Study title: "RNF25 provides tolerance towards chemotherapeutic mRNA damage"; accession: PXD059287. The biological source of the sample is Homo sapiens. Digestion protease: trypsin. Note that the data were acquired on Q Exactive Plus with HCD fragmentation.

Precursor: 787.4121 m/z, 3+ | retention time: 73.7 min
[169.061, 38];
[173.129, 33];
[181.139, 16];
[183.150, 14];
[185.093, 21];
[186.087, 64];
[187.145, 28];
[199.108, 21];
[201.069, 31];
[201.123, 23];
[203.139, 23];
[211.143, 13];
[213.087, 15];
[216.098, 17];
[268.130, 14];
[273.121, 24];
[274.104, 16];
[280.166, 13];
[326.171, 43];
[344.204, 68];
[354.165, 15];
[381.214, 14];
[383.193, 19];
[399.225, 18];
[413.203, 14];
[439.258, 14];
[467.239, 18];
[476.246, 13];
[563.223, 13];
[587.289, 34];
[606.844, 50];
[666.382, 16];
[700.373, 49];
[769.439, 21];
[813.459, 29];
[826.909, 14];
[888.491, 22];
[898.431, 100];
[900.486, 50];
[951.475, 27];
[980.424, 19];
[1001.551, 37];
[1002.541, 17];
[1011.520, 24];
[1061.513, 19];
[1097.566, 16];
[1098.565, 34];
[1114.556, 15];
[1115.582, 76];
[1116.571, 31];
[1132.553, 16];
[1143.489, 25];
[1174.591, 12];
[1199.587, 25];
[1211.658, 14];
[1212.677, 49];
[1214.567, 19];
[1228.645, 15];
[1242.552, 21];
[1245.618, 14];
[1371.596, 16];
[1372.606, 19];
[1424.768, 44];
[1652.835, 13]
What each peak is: 181.139 is y1 | 199.108 is b2 | 268.130 is b3-H2O | 344.204 is y2 | 381.214 is b4-H2O | 383.193 is int(PAVD) | 399.225 is b4 | 587.289 is y4 | 666.382 is b7 | 700.373 is y5 | 813.459 is y6 | 900.486 is y7 | 951.475 is b10-H2O | 1097.566 is y9-H2O | 1115.582 is y9 | 1132.553 is b11
Rank 1: TPSLPAVDTSYINTSLIQDYR[+6.0201]
Match probability: 99%
Runners-up: -
Modifications: a heavy SILAC label on R21; Monoisotopic mass: 2359.2003 Da; Precursor mass error: +6.0 ppm; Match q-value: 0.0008; Protein's organism: Homo sapiens; Measured neutral mass: 2359.214 Da; Stretches of unproven order: T1-P2, S3-L4, P5-V7, D8-Y11, N13-T14, Q18-D19